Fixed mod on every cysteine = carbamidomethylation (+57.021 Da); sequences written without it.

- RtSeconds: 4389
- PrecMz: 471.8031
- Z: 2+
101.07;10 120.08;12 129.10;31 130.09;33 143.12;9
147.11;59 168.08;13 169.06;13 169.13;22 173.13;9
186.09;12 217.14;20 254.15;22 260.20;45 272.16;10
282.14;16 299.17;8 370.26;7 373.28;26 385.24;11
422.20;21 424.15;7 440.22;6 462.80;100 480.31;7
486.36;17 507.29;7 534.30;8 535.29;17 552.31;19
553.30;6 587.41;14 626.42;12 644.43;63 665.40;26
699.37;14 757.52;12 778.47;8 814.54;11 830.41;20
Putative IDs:
1. QGLGTILLK	0.99
Molecular formula: C43H79N11O12
Bond coverage: 8 of 8
Measured neutral mass: 941.592 Da
Stretches of unproven order: none
Matched peaks:
- y1, 147.11
- y2, 260.20
- y3, 373.28
- y4, 486.36
- y5, 587.41
- y6, 644.43
- y7, 757.52
- y8, 814.54
- b2, 186.09
- b3, 299.17
- y1-18, 129.10
- y1-17, 130.09
- y6-18, 626.42
- y7-18(2+), 370.26
- b2-18, 168.08
- b2-17, 169.06
- b3-17, 282.14
- b5-17, 440.22
- b6-18, 552.31
- b6-17, 553.30
- b7-18, 665.40
- a1, 101.07
- parent-18(2+), 462.80
- LGT-18 internal, 254.15
- LGT internal, 272.16
- LGTI internal, 385.24

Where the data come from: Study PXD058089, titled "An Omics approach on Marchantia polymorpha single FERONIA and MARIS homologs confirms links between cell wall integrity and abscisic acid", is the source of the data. This sample is of Marchantia polymorpha origin. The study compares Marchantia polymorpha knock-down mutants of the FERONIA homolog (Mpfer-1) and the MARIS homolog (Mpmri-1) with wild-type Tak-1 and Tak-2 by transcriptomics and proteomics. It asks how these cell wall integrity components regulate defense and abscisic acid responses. Conditions of this sample: run type: fraction series; material: thallus with rhizoids; pooled conditions: Tak-1, Tak-2, Mpfer-1, Mpmri-1; extract: strong cation exchange fractionation; fraction: SCX fraction 8. The protease used was trypsin. These are HCD spectra acquired on Q Exactive Plus.